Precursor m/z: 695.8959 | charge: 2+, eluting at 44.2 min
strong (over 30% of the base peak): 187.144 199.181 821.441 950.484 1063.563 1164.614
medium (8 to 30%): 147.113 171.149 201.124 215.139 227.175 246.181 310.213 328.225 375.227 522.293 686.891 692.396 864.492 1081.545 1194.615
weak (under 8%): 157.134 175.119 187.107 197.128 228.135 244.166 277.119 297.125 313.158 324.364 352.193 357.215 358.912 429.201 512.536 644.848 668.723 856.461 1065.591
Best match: LLTIEEGIFEVK
Probability: 99%
Mods: none | Formula: C65H107N13O20 | Theoretical neutral mass: 1389.7755 Da | Error: +1.2 ppm | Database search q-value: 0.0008 | Residues whose order the peaks leave open: G7-I8
Peak assignments: y1+ +K at 147.11 | y2+ +V at 246.18 | y3+ +E at 375.23 | y4+ +F at 522.29 | y6+ +GI at 692.40 | y7+ +E at 821.44 | y8+ +E at 950.48 | y9+ +I at 1063.56 | y10+ +T at 1164.61 | b2+ +LL at 227.18 | b3+ +T at 328.23 | y3-H2O+ at 357.22 | b3-H2O+ at 310.21 | a2+ at 199.18 | precursor-H2O++ at 686.89 | internal LT-CO at 187.14 | internal LT-H2O at 197.13 | internal LT at 215.14 | internal FE at 277.12 | internal IEEG at 429.20

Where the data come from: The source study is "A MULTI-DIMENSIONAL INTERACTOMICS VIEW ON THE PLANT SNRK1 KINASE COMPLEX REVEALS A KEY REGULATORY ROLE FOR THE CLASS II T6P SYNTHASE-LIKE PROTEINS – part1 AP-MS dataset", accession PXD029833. The origin of the sample is Arabidopsis thaliana. GSrhino tag affinity purification on IgG magnetic beads from total protein extracts (some with DSP cross-linking or digitonin, or TAP), on-bead or in-solution Trypsin/Lys-C digestion, label-free LC-MS/MS on LTQ Orbitrap Velos or Q Exactive. The digest was prepared with trypsin.